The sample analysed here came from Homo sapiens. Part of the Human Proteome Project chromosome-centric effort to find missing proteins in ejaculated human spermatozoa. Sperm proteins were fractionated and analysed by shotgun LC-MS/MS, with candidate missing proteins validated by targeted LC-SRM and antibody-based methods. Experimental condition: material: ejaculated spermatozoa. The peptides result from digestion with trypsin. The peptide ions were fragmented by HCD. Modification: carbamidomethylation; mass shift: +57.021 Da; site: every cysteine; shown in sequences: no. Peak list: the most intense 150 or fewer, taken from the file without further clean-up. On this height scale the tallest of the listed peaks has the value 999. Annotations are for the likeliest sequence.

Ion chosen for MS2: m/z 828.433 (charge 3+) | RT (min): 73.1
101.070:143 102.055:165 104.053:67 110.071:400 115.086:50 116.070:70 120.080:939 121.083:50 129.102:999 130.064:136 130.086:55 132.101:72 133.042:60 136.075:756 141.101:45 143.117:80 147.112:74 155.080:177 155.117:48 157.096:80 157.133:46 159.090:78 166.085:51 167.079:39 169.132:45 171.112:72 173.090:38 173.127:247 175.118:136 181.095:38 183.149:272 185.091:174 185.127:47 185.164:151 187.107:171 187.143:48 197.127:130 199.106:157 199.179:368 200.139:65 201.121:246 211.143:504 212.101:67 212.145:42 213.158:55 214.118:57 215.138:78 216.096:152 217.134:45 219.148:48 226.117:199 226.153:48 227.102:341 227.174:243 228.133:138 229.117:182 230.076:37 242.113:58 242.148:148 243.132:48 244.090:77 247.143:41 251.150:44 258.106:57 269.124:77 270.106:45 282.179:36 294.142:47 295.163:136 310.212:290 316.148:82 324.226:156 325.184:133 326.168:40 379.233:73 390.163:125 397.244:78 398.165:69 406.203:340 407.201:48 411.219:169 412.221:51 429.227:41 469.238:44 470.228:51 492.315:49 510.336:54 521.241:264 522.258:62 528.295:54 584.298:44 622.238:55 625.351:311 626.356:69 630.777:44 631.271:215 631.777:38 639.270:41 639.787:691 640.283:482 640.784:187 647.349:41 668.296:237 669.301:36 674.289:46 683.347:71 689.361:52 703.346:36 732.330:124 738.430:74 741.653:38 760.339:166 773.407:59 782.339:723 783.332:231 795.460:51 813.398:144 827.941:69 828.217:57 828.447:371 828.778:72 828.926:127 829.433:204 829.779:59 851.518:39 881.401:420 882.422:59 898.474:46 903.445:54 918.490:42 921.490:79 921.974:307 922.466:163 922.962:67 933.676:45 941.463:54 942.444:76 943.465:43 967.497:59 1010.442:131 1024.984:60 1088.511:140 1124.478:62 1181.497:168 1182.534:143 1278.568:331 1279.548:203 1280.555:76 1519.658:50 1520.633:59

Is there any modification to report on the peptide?
No modifications to list.

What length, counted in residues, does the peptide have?
The peptide is 24 residues long.

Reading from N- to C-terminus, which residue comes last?
That is arginine (R).

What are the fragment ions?
y(1) +R at 175.118 | y(4) +SSG at 406.203 | y(6) +FD at 668.296 | y(7) +N at 782.339 | y(8) +V at 881.401 | y(9) +E at 1010.442 | y(10) +N at 1124.478 | y(12) +PG at 1278.568 | y(12)++ at 639.787 | y(15) +GPS at 1519.658 | y(15)++ at 760.339 | b(2) +LL at 227.174 | b(3) +P at 324.226 | b(8) at 851.518 | y(12)-H2O++ at 630.777 | y(12)-NH3++ at 631.271 | y(13)-H2O++ at 674.289 | a(2) at 199.179 | internal GPS at 242.113 | internal PGN at 269.124 | internal PIV at 310.212 | internal SID at 316.148 | internal PIVS at 397.244 | internal PGNE at 398.165 | internal PIVSID at 625.351 | imm(E) at 102.055 | imm(F) at 120.080 | imm(F) isotope at 121.083 | internal PIVSID isotope at 626.356 | y(12)-NH3++ isotope at 631.777 | y(12)++ isotope at 640.283 | y(12)++ 2nd isotope at 640.784 | y(6) isotope at 669.301

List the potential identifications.
LLPIVSIDIGPSPGNEVNFDSSGR
ID confidence: firm, 99%
Also possible: none in contention